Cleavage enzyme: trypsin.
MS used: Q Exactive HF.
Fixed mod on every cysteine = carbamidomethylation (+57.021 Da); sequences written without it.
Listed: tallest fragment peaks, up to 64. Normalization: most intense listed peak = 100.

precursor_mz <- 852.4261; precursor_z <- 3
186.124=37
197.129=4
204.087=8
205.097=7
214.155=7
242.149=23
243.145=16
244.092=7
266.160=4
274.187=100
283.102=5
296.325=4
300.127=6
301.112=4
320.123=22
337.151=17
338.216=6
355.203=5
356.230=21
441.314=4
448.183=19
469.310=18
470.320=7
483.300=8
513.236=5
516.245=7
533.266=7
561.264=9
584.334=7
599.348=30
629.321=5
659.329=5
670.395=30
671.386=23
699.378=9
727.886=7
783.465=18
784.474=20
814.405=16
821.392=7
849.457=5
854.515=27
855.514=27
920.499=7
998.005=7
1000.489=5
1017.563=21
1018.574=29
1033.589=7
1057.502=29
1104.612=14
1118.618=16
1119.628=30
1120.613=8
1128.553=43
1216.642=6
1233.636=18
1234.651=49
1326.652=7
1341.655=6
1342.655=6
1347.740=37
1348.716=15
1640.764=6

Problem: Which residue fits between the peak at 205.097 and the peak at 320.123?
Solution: Difference 115.026, in line with aspartate (D) (residue mass 115.027).

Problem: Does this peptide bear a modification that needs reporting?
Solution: No.

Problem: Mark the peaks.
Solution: 355.203 y(3)+ +AHK, 483.300 y(4)+ +K, 699.378 y(6)+ +TD, 814.405 y(7)+ +D, 1000.489 y(8)+ +W, 1057.502 y(9)+ +G, 1128.553 y(10)+ +A, 1341.655 y(12)+ +NV, 1640.764 y(15)+ +NGQ, 998.005 y(18)++ +LQI, 205.097 b(2)+ +FG, 320.123 b(3)+ +D, 448.183 b(4)+ +Q, 561.264 b(5)+ +I, 266.160 y(2)-H2O+, 1342.655 y(12)+ M+1

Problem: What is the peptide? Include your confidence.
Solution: FGDQILQINGQNVAGWDTDKAHK
Est. probability: 99%
Probably mixed in: LGGKLDTYAIAPIDVR, charge 2, m/z 851.48; its peaks: 274.187 y(2)+, 356.230 b(4)+, 469.310 b(5)+, 599.348 y(5)+, 1118.618 y(10)+